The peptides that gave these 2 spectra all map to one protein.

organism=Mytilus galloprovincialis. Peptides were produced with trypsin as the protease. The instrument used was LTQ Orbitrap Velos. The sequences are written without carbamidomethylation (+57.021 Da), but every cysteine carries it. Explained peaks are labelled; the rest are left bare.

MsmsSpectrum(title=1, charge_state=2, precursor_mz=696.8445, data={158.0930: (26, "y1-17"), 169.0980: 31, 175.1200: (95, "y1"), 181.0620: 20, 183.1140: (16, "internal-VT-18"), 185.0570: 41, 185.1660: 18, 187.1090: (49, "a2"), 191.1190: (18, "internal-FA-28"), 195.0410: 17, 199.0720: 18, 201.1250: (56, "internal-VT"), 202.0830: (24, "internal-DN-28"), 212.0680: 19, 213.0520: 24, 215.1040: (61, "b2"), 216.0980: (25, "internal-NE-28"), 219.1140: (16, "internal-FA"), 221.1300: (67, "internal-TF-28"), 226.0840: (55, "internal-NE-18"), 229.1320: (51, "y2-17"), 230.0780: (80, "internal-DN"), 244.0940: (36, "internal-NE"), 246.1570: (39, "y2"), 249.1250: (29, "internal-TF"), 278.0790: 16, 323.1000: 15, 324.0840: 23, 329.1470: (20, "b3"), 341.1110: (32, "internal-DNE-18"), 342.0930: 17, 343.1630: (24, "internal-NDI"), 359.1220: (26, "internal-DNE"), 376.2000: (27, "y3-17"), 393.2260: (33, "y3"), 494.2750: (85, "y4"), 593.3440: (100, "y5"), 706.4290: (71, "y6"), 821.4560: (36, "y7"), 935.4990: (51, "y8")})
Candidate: VDNENDIVTFAR
Assignment confidence: 99%
Alternatives: none close

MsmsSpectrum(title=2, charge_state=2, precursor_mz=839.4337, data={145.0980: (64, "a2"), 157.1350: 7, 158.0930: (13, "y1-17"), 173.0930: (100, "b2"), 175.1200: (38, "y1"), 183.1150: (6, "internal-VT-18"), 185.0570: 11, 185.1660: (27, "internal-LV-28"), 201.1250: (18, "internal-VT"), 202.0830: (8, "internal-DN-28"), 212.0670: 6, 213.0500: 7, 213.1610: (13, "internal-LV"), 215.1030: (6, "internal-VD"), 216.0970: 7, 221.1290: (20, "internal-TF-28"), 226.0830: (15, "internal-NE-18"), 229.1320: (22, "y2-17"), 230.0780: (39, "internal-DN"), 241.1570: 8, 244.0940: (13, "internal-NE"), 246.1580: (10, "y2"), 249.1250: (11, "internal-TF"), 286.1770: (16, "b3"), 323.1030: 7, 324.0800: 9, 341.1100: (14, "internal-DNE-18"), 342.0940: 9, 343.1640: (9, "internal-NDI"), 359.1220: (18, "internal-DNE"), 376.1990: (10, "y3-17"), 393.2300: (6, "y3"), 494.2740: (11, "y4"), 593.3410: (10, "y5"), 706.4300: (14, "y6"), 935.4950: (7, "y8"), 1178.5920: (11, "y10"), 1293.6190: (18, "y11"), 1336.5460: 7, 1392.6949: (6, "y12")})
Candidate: TALVDNENDIVTFAR
Assignment confidence: 99%
Alternatives: none close

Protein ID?
Chitinase (MGAL_10B011219, A0A8B6E560).

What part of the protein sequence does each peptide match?
TALVDNENDIVTFAR (370-384), VDNENDIVTFAR (373-384).

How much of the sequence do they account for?
15 out of 739 residues (2%).